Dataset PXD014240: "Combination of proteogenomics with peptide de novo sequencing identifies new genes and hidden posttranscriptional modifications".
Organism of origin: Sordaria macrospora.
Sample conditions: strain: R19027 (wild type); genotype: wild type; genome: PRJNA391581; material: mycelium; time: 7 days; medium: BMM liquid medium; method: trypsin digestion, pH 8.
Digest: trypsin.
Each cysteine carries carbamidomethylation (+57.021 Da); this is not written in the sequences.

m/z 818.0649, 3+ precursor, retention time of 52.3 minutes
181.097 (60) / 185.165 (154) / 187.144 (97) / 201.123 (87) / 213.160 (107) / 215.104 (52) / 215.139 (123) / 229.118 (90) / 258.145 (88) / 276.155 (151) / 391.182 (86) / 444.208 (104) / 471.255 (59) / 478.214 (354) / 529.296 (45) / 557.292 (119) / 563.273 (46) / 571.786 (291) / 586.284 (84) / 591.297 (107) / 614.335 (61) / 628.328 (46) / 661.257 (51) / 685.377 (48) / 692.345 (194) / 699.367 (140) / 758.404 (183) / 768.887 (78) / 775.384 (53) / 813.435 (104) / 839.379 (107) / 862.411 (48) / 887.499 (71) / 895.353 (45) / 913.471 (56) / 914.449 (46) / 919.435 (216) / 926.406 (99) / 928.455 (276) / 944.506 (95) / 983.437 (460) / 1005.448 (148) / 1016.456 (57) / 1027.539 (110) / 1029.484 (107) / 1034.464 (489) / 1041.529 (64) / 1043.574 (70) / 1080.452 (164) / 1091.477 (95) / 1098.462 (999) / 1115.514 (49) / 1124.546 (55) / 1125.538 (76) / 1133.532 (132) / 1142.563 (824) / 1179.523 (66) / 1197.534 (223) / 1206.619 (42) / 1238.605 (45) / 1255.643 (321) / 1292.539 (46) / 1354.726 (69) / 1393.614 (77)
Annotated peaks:
| m/z | ion |
|---|---|
| 187.144 | a2 |
| 201.123 | internal-IS |
| 215.104 | internal-DV |
| 215.139 | b2 |
| 229.118 | internal-DL |
| 258.145 | y2-18 |
| 276.155 | y2 |
| 391.182 | y3 |
| 444.208 | b4 |
| 471.255 | internal-DNLK |
| 478.214 | y4 |
| 529.296 | a5 |
| 557.292 | b5 |
| 563.273 | b10-17^2+ |
| 571.786 | b10^2+ |
| 591.297 | y5 |
| 628.328 | b11^2+ |
| 685.377 | b6 |
| 692.345 | y6 |
| 775.384 | y7-64 |
| 813.435 | b7 |
| 839.379 | y7 |
| 862.411 | y8-64 |
| 919.435 | y9-64 |
| 926.406 | y8 |
| 983.437 | y9 |
| 1027.539 | b9 |
| 1034.464 | y10-64 |
| 1080.452 | y10-18 |
| 1098.462 | y10 |
| 1124.546 | b10-18 |
| 1125.538 | b10-17 |
| 1133.532 | y11-64 |
| 1142.563 | b10 |
| 1179.523 | y11-18 |
| 1197.534 | y11 |
| 1255.643 | b11 |
| 1354.726 | b12 |
Sequence: ITDNLKQDVDLVDGSM[Oxidation]TISDEK
How sure: 0.99
Alternative assignments: n/a
Formula: C101H170N26O42S; Matched intensity: 75%; Cleavages seen: 17 of 21; From protein: Cysteine synthase 1 (SMACR_02214, A0A8S8ZU07); Position in protein: 336-357; Protein's organism: Sordaria macrospora; Measured neutral mass: 2451.173 Da
Likely also present: IVETPGLEGYTNSPVFSHCGCK, charge 3, m/z 818.04; its peaks: b2 213.160, y5 661.257, y7 895.353, y9 1091.477, y11 1292.539